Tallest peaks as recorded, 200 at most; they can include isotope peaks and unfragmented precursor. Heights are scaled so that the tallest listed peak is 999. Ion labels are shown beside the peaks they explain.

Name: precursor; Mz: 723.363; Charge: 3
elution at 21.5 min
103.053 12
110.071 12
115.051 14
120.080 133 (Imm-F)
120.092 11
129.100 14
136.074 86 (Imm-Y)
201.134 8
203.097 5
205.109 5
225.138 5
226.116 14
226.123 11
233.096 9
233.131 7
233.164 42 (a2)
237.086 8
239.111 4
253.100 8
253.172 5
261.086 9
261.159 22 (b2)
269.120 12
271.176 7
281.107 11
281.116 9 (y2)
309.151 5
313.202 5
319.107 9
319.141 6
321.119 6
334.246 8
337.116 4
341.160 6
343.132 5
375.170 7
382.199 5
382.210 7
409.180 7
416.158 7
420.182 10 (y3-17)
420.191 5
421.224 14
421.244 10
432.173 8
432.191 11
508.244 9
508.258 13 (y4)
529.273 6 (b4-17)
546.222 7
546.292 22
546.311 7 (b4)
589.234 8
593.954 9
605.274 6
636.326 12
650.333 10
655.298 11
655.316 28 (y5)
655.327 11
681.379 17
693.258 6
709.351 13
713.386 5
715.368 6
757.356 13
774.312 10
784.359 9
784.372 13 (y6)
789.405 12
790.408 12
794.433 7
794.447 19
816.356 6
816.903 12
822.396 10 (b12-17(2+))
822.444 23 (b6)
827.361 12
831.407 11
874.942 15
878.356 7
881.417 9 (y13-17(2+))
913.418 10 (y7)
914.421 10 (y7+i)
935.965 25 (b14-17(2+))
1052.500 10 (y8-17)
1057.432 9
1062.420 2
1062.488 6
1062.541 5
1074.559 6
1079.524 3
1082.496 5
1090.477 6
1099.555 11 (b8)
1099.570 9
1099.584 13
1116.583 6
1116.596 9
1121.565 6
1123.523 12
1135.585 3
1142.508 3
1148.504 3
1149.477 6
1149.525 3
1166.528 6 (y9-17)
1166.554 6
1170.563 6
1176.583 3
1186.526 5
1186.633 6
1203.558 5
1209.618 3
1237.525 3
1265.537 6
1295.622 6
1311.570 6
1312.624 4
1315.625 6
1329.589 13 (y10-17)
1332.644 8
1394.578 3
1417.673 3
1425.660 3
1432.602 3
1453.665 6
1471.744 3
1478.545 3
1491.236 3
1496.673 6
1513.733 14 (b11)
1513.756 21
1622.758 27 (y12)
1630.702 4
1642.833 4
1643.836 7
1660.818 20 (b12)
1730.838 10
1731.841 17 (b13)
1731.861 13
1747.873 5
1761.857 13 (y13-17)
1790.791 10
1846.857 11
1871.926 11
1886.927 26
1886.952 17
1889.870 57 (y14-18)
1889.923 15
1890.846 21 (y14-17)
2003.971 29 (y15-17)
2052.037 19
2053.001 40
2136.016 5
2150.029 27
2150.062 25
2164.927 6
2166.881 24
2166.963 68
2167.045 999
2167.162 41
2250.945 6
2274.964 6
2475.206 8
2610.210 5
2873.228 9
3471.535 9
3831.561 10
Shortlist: {"FLERYIYNREEFARFD": "firm, 99%"}
Modifications: none
Molecular formula: C101H142N26O28
Bond coverage: 10 of 15
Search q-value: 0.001
Source protein: HLA class II histocompatibility antigen, DP beta 1 chain (HLA-DPB1, P04440)
Organism: Homo sapiens

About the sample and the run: In terms of species, the sample is from Homo sapiens. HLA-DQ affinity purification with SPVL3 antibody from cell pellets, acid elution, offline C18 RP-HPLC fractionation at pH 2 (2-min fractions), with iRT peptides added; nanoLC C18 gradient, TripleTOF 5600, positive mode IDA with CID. Sample details: run type: fraction series; strain: IHW09061; material: HLA-homozygous B lymphoblastoid cells; medium: RPMI with 15% fetal bovine serum and sodium pyruvate; extract: HLA-DQ-bound peptides (SPVL3 antibody affinity eluate); fraction: RP-HPLC fraction 23. The analysis was done without digesting the sample with a protease. The instrument in this experiment was TripleTOF 5600.